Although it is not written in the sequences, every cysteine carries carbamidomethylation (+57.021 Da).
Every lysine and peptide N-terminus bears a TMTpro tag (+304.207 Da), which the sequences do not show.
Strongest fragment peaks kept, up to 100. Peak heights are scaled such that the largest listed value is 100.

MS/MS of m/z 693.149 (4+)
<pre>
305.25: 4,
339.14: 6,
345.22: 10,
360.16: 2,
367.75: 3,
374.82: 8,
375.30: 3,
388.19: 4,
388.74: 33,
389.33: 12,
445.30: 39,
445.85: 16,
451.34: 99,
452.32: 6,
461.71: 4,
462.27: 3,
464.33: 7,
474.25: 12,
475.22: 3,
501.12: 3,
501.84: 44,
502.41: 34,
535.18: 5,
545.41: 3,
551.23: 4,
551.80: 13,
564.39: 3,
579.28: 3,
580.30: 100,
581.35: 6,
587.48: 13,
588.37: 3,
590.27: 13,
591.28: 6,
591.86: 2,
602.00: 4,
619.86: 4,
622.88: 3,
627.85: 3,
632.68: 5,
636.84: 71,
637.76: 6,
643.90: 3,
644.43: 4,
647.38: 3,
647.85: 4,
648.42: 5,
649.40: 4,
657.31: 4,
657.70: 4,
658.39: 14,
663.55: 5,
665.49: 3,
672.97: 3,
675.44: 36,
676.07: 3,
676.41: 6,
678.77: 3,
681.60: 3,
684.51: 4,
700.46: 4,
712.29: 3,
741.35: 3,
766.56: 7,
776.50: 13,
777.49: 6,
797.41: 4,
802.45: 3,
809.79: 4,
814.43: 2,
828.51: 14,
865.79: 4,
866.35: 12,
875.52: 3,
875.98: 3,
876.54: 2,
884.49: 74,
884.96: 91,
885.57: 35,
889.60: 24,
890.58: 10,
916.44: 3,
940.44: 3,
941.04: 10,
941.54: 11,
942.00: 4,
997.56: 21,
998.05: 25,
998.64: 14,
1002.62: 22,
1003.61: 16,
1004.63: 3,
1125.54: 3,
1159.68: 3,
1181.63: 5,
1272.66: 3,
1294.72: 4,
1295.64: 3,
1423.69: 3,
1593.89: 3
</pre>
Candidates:
- FQPVLIPEPSVTETVQILEGLR, 0.99
Modified residues: only the fixed ones
Monoisotopic mass: 2768.5649 Da
Cleavages seen: 11 of 21
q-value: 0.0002
Observed mass: 2768.567 Da
Ions assigned:
- y3+, 345.22
- y4+, 474.25
- y5+, 587.48
- y6+, 700.46
- y7+, 828.51
- y8++, 464.33
- y16++, 884.96
- y17++, 941.04
- y18++, 998.05
- y21++, 1159.68
- b2+, 580.30
- b4+, 776.50
- b4++, 388.74
- b5+, 889.60
- b5++, 445.30
- b6+, 1002.62
- b6++, 501.84
- y4+ isotope, 475.22
- b2+ isotope, 581.35
- y5+ isotope, 588.37
- b4+ isotope, 777.49
- b5+ isotope, 890.58
- b6+ isotope, 1003.61

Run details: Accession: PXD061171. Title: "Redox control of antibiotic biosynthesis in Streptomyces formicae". The analysed material came from Streptomyces formicae. The sample: material: whole-cell biomass; medium: SFM agar; time: 5 days growth. Peptides were produced with trypsin as the protease. Acquisition details: instrument Orbitrap Eclipse, fragmentation CID. Expect fragment mass errors of up to 0.5 m/z.